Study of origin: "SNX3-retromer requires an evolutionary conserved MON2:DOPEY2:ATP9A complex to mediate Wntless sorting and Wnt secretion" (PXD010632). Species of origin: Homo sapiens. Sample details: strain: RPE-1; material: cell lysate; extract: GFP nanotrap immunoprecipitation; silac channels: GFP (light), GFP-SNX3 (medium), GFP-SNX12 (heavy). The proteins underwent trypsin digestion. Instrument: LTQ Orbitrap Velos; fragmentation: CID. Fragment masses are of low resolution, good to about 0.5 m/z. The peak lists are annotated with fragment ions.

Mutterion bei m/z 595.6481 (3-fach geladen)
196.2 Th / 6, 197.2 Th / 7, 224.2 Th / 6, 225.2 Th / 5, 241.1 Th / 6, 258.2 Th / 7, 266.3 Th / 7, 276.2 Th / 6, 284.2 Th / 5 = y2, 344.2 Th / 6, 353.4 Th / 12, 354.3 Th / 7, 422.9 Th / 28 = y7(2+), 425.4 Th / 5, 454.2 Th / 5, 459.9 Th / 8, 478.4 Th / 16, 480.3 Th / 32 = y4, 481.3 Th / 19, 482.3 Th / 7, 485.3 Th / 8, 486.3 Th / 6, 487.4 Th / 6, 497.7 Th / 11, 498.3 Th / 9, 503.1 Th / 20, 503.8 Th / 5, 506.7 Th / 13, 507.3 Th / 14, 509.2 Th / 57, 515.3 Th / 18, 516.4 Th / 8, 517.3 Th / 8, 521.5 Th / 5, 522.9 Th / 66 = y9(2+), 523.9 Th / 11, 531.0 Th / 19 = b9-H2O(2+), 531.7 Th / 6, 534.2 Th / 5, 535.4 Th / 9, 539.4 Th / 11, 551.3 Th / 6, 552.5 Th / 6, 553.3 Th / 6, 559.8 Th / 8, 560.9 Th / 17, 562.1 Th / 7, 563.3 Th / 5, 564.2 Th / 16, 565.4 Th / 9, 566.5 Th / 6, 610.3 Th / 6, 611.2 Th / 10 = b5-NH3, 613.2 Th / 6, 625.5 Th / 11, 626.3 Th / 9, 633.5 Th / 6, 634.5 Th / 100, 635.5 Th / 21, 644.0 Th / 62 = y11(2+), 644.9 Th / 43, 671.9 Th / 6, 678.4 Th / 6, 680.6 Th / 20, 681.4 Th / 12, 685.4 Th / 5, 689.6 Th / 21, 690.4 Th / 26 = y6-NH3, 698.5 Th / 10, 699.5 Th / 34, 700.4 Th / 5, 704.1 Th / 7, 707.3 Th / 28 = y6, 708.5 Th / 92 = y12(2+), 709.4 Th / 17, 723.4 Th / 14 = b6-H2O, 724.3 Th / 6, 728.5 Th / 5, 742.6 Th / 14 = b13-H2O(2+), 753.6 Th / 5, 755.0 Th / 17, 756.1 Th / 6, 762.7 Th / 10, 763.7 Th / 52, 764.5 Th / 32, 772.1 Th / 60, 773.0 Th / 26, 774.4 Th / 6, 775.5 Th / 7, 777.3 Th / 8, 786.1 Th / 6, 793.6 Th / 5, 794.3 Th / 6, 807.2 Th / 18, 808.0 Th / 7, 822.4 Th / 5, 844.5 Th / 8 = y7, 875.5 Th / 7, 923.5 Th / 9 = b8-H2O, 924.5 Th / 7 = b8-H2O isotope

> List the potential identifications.
- QLQEELAEHQVPVEK(+8) | very strong